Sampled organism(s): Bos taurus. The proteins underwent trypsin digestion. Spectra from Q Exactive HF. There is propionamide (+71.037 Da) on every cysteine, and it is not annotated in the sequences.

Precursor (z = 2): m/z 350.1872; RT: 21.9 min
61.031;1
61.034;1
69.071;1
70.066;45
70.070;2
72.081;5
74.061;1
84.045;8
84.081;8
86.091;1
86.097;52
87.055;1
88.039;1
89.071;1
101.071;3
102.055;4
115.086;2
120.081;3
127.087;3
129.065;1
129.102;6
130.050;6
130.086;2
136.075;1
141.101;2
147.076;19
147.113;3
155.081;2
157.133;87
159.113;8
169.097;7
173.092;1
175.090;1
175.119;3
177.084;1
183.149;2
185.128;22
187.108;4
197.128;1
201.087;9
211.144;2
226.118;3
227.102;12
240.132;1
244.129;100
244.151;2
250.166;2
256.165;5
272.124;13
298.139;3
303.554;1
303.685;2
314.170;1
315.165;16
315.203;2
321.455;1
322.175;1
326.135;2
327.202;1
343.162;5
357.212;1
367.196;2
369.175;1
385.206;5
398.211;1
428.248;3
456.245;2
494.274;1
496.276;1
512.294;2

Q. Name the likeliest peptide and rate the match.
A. AIAEAPQ
Probability: 95%

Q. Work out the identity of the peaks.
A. {"70.066": "immonium P", "84.045": "immonium E-H2O", "86.097": "immonium L/I", "101.071": "immonium Q", "102.055": "immonium E", "129.065": "y(1)-H2O", "130.050": "y(1)-NH3", "141.101": "int. AP-CO", "147.076": "y(1)", "157.133": "a(2)", "169.097": "int. AP", "173.092": "int. AE-CO", "185.128": "b(2)", "201.087": "int. AE", "226.118": "y(2)-H2O", "227.102": "y(2)-NH3", "244.129": "y(2)", "256.165": "b(3)", "272.124": "int. AEA", "298.139": "y(3)-NH3", "314.170": "int. IAE", "315.165": "y(3)", "357.212": "a(4)", "367.196": "b(4)-H2O", "369.175": "int. AEAP", "385.206": "b(4)", "428.248": "a(5)", "456.245": "b(5)"}

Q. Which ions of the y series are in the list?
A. y1, y2 and y3.

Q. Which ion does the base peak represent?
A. mz=244.129; ion=y(2); description=the last 2 residues (PQ), charge 1+

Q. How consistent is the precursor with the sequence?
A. The calculated value is m/z 350.1872, and the resulting error is -0.1 ppm.